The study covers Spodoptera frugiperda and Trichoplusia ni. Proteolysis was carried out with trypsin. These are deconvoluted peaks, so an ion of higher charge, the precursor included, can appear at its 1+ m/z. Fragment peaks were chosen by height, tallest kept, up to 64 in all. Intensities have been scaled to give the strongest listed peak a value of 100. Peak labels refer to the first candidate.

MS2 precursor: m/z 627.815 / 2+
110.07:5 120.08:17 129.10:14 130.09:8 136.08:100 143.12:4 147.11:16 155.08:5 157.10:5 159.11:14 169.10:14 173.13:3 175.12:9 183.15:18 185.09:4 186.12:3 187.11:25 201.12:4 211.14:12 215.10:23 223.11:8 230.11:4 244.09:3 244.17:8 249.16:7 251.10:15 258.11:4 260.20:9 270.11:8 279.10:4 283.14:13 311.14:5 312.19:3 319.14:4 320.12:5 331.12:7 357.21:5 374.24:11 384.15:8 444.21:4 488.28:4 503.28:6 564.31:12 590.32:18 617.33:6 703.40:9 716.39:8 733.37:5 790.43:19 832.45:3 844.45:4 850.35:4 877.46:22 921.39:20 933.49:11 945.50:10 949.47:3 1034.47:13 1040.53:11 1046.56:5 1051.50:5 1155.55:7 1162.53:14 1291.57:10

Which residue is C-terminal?
Lysine (K)

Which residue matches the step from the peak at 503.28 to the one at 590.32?
A gap of 87.04 fits serine (S), residue mass 87.03.

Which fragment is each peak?
Imm-Y (136.08) | a(2) (187.11) | b(2) (215.10) | y(8) (877.46) | y(7) (790.43) | y(5) (590.32) | y(1) (147.11) | internal-YS (251.10) | y(1)-18 (129.10) | y(3) (374.24) | y(9) (1040.53) | y(2) (260.20) | y(6) (703.40) | internal-YS-28 (223.11) | y(1)-17 (130.09) | y(10) (1155.55) | internal-SEN (331.12) | y(4) (503.28) | y(3)-17 (357.21) | internal-LSEN (444.21) | internal-DY (279.10) | internal-SL (201.12) | internal-SL-28 (173.13) | internal-EN (244.09)

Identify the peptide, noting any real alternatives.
{"VDYSSLSENLK": "99%"}

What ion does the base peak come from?
The peak at m/z 136.08 is Imm-Y: the immonium ion of tyrosine.

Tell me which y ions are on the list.
y1, y2, y3, y4, y5, y6, y7, y8, y9 and y10.

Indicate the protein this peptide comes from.
Structural maintenance of chromosomes protein (LOC118268960, A0A2H1WK95, Spodoptera frugiperda), residues 978 to 988.

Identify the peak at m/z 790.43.
The identity of the m/z 790.43 peak is y(7): the last 7 residues (SLSENLK), charge 1+.